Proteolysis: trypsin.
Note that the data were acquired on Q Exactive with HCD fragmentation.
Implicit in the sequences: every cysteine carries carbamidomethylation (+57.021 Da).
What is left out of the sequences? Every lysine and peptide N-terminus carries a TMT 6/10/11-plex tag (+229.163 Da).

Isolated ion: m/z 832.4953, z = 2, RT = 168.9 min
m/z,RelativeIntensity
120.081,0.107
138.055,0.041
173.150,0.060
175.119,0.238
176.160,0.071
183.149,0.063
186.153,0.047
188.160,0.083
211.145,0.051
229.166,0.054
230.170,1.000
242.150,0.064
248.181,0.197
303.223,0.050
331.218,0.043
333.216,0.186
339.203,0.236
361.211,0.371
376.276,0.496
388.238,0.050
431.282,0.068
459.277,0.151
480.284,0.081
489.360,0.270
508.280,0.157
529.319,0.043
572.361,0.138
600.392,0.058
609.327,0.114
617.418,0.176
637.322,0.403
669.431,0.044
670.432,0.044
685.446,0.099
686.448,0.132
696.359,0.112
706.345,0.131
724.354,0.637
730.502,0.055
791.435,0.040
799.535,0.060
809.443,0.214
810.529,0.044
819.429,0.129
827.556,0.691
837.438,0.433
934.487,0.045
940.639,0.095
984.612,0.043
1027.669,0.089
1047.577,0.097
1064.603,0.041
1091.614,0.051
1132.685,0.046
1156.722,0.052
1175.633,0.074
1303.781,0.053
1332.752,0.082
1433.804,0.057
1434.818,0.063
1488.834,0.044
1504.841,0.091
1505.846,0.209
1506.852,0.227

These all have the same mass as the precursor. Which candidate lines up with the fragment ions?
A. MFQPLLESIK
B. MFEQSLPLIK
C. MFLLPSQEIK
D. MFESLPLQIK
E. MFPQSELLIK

The answer is D. b and y ions that find a matching peak: 7 for A, 9 for B, 7 for C, 17 for D and 7 for E.

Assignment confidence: almost certain
Matched peaks: 120.08: Imm-F, 183.15: internal-LP-28, 211.15: internal-LP, 230.17: whole tag, 242.15: internal-LQ, 333.22: a1, 339.20: internal-PLQ, 361.21: b1, 376.28: y1, 480.28: a2, 489.36: y2, 508.28: b2, 600.39: y3-17, 609.33: a3, 617.42: y3, 637.32: b3, 696.36: a4, 706.35: b4-18, 724.35: b4, 730.50: y4, 809.44: a5, 810.53: y5-17, 819.43: b5-18, 827.56: y5, 837.44: b5, 934.49: b6, 940.64: y6, 1027.67: y7, 1047.58: b7, 1156.72: y8, 1175.63: b8, 1303.78: y9